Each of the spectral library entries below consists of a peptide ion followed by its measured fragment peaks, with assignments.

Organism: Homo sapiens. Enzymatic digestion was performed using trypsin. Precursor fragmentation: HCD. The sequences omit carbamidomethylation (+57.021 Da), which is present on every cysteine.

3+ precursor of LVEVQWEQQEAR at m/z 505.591
1074.487 = 6 = y8
946.436 = 34 = y7
929.407 = 5 = y7-NH3
910.409 = 6
760.355 = 43 = y6
755.409 = 10 = b6
743.338 = 11
742.347 = 19 = y6-H2O
735.408 = 6
725.319 = 21
681.432 = 6
631.315 = 100 = y5
614.290 = 38 = y5-NH3
613.303 = 19 = y5-H2O
597.268 = 5
596.277 = 8
569.329 = 11 = b5
543.258 = 5 = EVQW internal
529.244 = 10 = y8-H2O++ 13C
528.745 = 10 = y8-H2O++
503.256 = 59 = y4
486.229 = 15 = y4-NH3
485.246 = 7 = y4-H2O
470.260 = 6
464.956 = 6
444.185 = 7 = QWE internal
441.270 = 16 = b4
427.160 = 6
417.034 = 5
413.273 = 8 = a4
375.198 = 33 = y3
357.177 = 19 = EVQ internal
342.202 = 47 = b3
341.218 = 6
340.165 = 5
339.166 = 18 = EVQ-H2O internal
328.188 = 5 = VEV internal
316.127 = 8 = WE internal
315.145 = 7 = QW internal
307.155 = 13 = y5-H2O++
301.059 = 7
299.103 = 5
299.065 = 5
298.118 = 12 = WE-H2O internal
270.123 = 9
249.159 = 5
246.156 = 48 = y2
240.097 = 16
229.116 = 18 = VE internal
228.134 = 12 = VQ internal
213.159 = 48 = b2
211.107 = 13 = VE-H2O internal
201.123 = 17 = VE-CO internal
187.087 = 7
185.165 = 79 = a2
183.113 = 18
175.119 = 25 = y1
170.060 = 11
159.091 = 69 = Imm-W
158.092 = 7 = y1-NH3
136.075 = 6
132.081 = 8
130.065 = 46
129.066 = 9
Est. probability: 99%

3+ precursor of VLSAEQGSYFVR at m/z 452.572
1172.986 = 4
856.421 = 16
839.403 = 15 = y7-NH3
838.421 = 13 = y7-H2O
792.178 = 4
728.372 = 65 = y6
711.357 = 6
710.363 = 22 = y6-H2O
671.349 = 30 = y5
642.369 = 5
615.296 = 5
584.319 = 63 = y4
500.271 = 7 = b5
475.727 = 5
455.190 = 4 = GSYF internal
421.256 = 86 = y3
419.710 = 5 = y7-H2O++
416.182 = 7
404.228 = 7 = y3-NH3
401.199 = 5 = LSAE internal
396.221 = 6
367.125 = 6
353.218 = 14 = b4-H2O
297.119 = 5
292.663 = 5 = y4++
288.118 = 16 = SAE internal
283.142 = 5
282.182 = 6 = b3-H2O
274.187 = 23 = y2
269.171 = 4
258.108 = 5 = EQ internal
257.163 = 5 = y2-NH3
254.148 = 5
240.098 = 14 = EQ-H2O internal
235.108 = 6
227.174 = 14
223.108 = 7
219.150 = 7
217.138 = 6
215.137 = 5
213.160 = 36 = b2
201.124 = 5 = LS internal
201.088 = 4 = AE internal
200.139 = 22
199.181 = 7
187.143 = 8
185.165 = 100 = a2
185.128 = 5
183.113 = 14 = LS-H2O internal
175.119 = 65 = y1
169.133 = 6
169.060 = 6
159.076 = 26 = SA internal
158.092 = 6 = y1-NH3
147.075 = 4
137.116 = 17
136.076 = 91 = Imm-Y
131.081 = 46 = SA-CO internal
130.050 = 5
129.066 = 16
120.081 = 60 = Imm-F
117.066 = 5
102.055 = 37 = Imm-E
101.071 = 31 = Imm-Q
Est. probability: 99%

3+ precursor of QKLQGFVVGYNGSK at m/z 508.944
823.428 = 15 = y8
801.458 = 8 = b7
784.442 = 17
783.448 = 11 = b7-H2O
767.412 = 3
766.422 = 3
756.437 = 3
724.361 = 70 = y7
707.338 = 4 = y7-NH3
706.345 = 3 = y7-H2O
702.393 = 10 = b6
685.370 = 19 = b6-NH3
684.383 = 15 = b6-H2O
668.345 = 6
667.353 = 4
657.369 = 2
656.380 = 3
625.293 = 100 = y6
608.270 = 5 = y6-NH3
607.280 = 3 = y6-H2O
574.333 = 2
568.272 = 14 = y5
555.256 = 5
538.295 = 4 = b5-NH3
481.278 = 2 = b4-NH3
455.264 = 2
446.237 = 2 = LQGF internal
415.195 = 2
405.208 = 13 = y4
392.721 = 3 = b7-NH3++
392.154 = 2 = GYNG internal
388.179 = 3 = y4-NH3
387.737 = 2
387.241 = 4
387.199 = 3 = y4-H2O
378.726 = 7
378.230 = 5
370.213 = 2
369.718 = 6
365.227 = 2
362.684 = 7 = y7++
343.687 = 2
343.191 = 4
342.705 = 3
337.702 = 6
335.207 = 2
334.181 = 2
329.190 = 10
328.697 = 8
320.184 = 6
291.166 = 9 = y3
242.149 = 2 = LQ internal
240.134 = 4 = b2-NH3
239.149 = 3 = b2-H2O
234.145 = 3 = y2
219.149 = 2
205.097 = 3 = GF internal
193.097 = 3
177.102 = 5 = GF-CO internal
171.149 = 5
147.113 = 3 = y1
136.076 = 7 = Imm-Y
129.102 = 5 = y1-H2O
120.081 = 17 = b2-H2O++
Est. probability: 99%

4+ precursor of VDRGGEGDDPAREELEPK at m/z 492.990
940.444 = 7
901.368 = 6 = b9
825.409 = 30
813.853 = 26
804.844 = 7
802.299 = 20
799.855 = 7
797.417 = 8
786.333 = 11 = b8
784.285 = 8
742.822 = 3
742.329 = 7 = b14++
734.328 = 3 = y13-NH3++
696.368 = 4 = PAREEL internal
692.787 = 3
687.273 = 19
678.825 = 9
678.332 = 13 = y12++
671.311 = 3 = b7
631.808 = 3
623.957 = 38 = y17+++
618.300 = 10
617.955 = 7
614.289 = 13 = b6
592.301 = 19 = y10++
586.291 = 3 = a6
585.610 = 7 = y16+++
583.284 = 7 = PAREE internal
573.262 = 3
572.240 = 8
536.287 = 7
534.789 = 100 = y9++
525.782 = 3 = y9-H2O++
515.222 = 11
487.226 = 7
486.262 = 3 = y8++
485.246 = 10 = b5
451.187 = 3 = b9++
386.179 = 3 = DRGG internal
356.863 = 11 = y9+++
355.201 = 4 = y3-H2O
293.651 = 7
255.109 = 3
244.166 = 83 = y2
227.103 = 6 = EP internal
226.155 = 18 = y2-H2O
226.121 = 3
185.093 = 3
173.056 = 3 = GD internal
159.092 = 8
147.113 = 32 = y1
145.097 = 3
143.118 = 6
136.076 = 15
130.087 = 18 = y1-NH3
130.065 = 7
130.050 = 3
129.103 = 45 = y1-H2O
128.071 = 3
127.051 = 7
120.081 = 15
116.071 = 3
110.072 = 15
102.056 = 20 = Imm-E
Est. probability: 99%

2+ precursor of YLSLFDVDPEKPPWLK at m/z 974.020
1671.823 = 5
1670.838 = 4
1470.756 = 14 = y12
1324.672 = 10
1323.693 = 18 = y11
1209.653 = 4
1208.667 = 11 = y10
1109.596 = 19 = y9
1061.527 = 6
1060.538 = 7
1028.535 = 5
994.570 = 70 = y8
913.457 = 17
848.466 = 10
835.935 = 9 = y14++
828.433 = 4
792.420 = 5 = y13++
769.471 = 5
768.478 = 13 = y6
739.364 = 4 = b6
736.382 = 4 = y12++ 13C
735.879 = 4 = y12++
721.348 = 4 = b6-H2O
640.380 = 100 = y5
622.370 = 11
543.327 = 8 = y4
512.290 = 7
511.253 = 4
494.279 = 6
493.243 = 6
477.269 = 5 = b4
477.195 = 6 = FDVD internal
463.217 = 12 = SLFD internal
459.259 = 12 = b4-H2O
431.263 = 4
429.279 = 5
376.183 = 6 = LFD internal
364.186 = 35 = b3
355.196 = 15 = PEK internal
348.191 = 8 = SLF internal
346.175 = 36 = b3-H2O
277.154 = 32 = b2
272.159 = 9
263.101 = 4 = FD internal
260.196 = 10 = y2
249.159 = 32 = a2
233.164 = 4
227.102 = 8 = PE internal
204.086 = 5
201.123 = 26 = LS internal
185.091 = 8
173.128 = 15 = LS-CO internal
168.065 = 4
159.091 = 5 = Imm-W
157.097 = 6
147.112 = 15 = y1
138.055 = 8
136.075 = 41 = Imm-Y
130.086 = 9 = y1-NH3
130.065 = 4
129.102 = 17 = y1-H2O
120.081 = 15 = Imm-F
110.071 = 7
104.053 = 13
Est. probability: 99%

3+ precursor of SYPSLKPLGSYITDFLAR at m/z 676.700
1352.717 = 37 = y12
1142.561 = 9
1061.585 = 7
1026.581 = 4
943.516 = 17 = b9
889.494 = 18 = y16++
835.464 = 16 = y7
821.435 = 8
780.452 = 7
747.905 = 4
741.396 = 4
722.381 = 58 = y6
721.917 = 10
713.391 = 4
712.894 = 4
678.325 = 4
662.380 = 9
621.335 = 23 = y5
549.296 = 11
506.307 = 27 = y4
475.599 = 7
472.260 = 11 = b9++
463.259 = 4 = b9-H2O++
458.267 = 10
426.269 = 11 = PSLK internal
359.238 = 4 = y3
298.175 = 21 = PSL internal
280.164 = 21 = PSL-H2O internal
258.142 = 4 = LGS internal
251.101 = 17 = b2
249.160 = 4
243.132 = 4
242.185 = 7 = LK internal
242.148 = 4
233.163 = 8
228.132 = 9
223.107 = 100 = a2
215.138 = 11 = IT internal
211.143 = 4 = PL internal
201.122 = 14 = SL internal
197.127 = 8 = IT-H2O internal
187.107 = 9
185.164 = 7
185.127 = 4 = LA internal
185.091 = 11 = PS internal
178.085 = 7
175.118 = 23 = y1
173.128 = 16 = SL-CO internal
171.112 = 8 = LG internal
169.133 = 11
167.081 = 9 = PS-H2O internal
159.112 = 10
159.091 = 8
147.112 = 19
143.117 = 10 = LG-CO internal
136.075 = 71 = Imm-Y
130.086 = 12
130.065 = 4
129.102 = 58
120.080 = 30 = Imm-F
110.071 = 15
104.053 = 4
102.055 = 15
101.071 = 16
Est. probability: 99%